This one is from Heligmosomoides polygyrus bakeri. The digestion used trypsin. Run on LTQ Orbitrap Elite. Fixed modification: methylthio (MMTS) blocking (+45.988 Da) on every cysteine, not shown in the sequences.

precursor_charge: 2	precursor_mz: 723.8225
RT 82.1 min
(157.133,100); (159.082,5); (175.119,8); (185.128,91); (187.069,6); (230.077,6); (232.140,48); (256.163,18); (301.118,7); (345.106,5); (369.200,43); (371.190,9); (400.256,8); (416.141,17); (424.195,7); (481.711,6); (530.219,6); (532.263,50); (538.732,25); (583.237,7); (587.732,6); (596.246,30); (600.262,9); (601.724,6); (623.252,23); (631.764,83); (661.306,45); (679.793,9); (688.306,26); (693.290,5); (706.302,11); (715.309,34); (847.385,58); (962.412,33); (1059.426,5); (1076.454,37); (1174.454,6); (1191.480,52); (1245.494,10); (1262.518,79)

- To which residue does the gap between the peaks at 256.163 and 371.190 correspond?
  The match is aspartate (D): gap 115.027, residue mass 115.027.

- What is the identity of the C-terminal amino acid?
  That is arginine (R).

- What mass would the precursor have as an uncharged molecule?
  In daltons, 1445.630, from (m/z − 1.00728) × 2.

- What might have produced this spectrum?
  ALADNDWEYHGR (0.99)

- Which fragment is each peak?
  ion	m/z
y1	175.119
y2	232.140
y3	369.200
y4	532.263
y5	661.306
y6	847.385
y6++	424.195
y7	962.412
y7++	481.711
y8	1076.454
y8++	538.732
y9	1191.480
y9++	596.246
y10	1262.518
y10++	631.764
y11++	688.306
b2	185.128
b3	256.163
b4	371.190
b6	600.262
y8-NH3	1059.426
y8-NH3++	530.219
y9-NH3	1174.454
y9-NH3++	587.732
y10-NH3	1245.494
y10-NH3++	623.252
y11-NH3++	679.793
b6-NH3	583.237
a2	157.133
parent-NH3++	715.309
int DN	230.077
int DND	345.106
int ADND	416.141

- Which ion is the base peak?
  Identity of m/z 157.133: a2 - the first 2 residues (AL), charge 1+, minus CO.

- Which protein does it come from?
  Sushi domain-containing protein (HPBE_LOCUS4419, A0A183FDQ8), residues 20 to 31.